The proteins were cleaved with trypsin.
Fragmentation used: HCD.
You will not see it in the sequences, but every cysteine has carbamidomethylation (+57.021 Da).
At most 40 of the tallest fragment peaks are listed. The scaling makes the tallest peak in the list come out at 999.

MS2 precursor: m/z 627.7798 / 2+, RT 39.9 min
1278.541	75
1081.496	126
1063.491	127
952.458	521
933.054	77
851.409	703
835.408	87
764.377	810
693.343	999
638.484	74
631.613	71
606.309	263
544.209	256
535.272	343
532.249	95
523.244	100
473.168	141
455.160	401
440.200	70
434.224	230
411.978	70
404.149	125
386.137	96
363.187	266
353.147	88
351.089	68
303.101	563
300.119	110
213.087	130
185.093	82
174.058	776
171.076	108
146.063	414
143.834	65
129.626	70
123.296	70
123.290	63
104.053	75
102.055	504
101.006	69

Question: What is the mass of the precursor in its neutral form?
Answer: Subtract 1.00728 from the m/z and multiply the result by 2: 1253.545 Da.

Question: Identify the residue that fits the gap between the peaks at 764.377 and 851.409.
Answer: gap=87.032; residue=serine (S); residue mass=87.032

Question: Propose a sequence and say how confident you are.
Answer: (+42.01)-METSASATASEK
How sure: very high, 99%
Also possible: none

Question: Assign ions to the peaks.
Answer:
102.055 imm. E
104.053 imm. M
146.063 a1
174.058 b1
303.101 b2
363.187 y3
386.137 b3-H2O
404.149 b3
434.224 y4
473.168 b4-H2O
532.249 y11-H2O++
535.272 y5
544.209 b5-H2O
606.309 y6
693.343 y7
764.377 y8
851.409 y9
952.458 y10
1063.491 y11-H2O
1081.496 y11

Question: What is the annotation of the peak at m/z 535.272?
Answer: mz=535.272; ion=y5; description=the last 5 residues (TASEK), charge 1+

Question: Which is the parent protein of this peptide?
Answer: Zinc finger protein GLI2 (GLI2, P10070), residues 1 to 12.